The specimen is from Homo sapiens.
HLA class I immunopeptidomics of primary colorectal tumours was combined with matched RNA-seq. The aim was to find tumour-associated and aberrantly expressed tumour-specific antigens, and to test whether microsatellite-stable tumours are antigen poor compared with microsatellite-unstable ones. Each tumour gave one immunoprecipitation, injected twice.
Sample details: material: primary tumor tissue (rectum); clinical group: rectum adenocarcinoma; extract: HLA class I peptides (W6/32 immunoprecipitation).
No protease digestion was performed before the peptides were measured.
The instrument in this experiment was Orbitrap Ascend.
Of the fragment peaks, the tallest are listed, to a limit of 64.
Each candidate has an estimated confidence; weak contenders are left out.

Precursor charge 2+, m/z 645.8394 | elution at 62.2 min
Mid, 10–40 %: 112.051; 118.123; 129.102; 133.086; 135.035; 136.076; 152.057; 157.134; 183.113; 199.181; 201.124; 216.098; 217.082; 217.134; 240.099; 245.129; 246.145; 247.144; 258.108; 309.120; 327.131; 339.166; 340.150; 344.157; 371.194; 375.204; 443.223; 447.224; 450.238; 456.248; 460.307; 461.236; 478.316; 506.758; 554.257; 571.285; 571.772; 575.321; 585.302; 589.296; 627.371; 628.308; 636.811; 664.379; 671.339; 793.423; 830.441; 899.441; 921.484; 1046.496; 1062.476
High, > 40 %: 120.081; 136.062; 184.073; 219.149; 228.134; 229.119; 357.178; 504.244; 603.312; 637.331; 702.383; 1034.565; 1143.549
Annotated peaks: 246.145 [y2]; 461.236 [y4]; 589.296 [y5]; 247.144 [b2]; 375.204 [b3]; 504.244 [b4]; 603.312 [b5]; 702.383 [b6]; 830.441 [b7]; 228.134 [y2-H2O]; 229.119 [y2-NH3]; 357.178 [y3-NH3]; 443.223 [y4-H2O]; 571.285 [y5-H2O]; 671.339 [y6-NH3]; 899.441 [y8-NH3]; 585.302 [b5-H2O]; 219.149 [a2]; 575.321 [a5]; 637.331 [prec-NH3^2+]; 216.098 [internal-QS]; 240.099 [internal-QE-H2O]; 258.108 [internal-QE]; 344.157 [internal-QSQ]; 456.248 [internal-VQEV]; 120.081 [immonium F]
Possible identities:
  FVQEVVQSQQV	secure
Theoretical neutral mass: 1289.6616 Da; Error: +2.1 ppm; Backbone bonds with an ion: 7 of 10; Organism: Homo sapiens; Measured neutral mass: 1289.664 Da; Order not fixed by the main ion series: F1-V2, S8-Q9, Q10-V11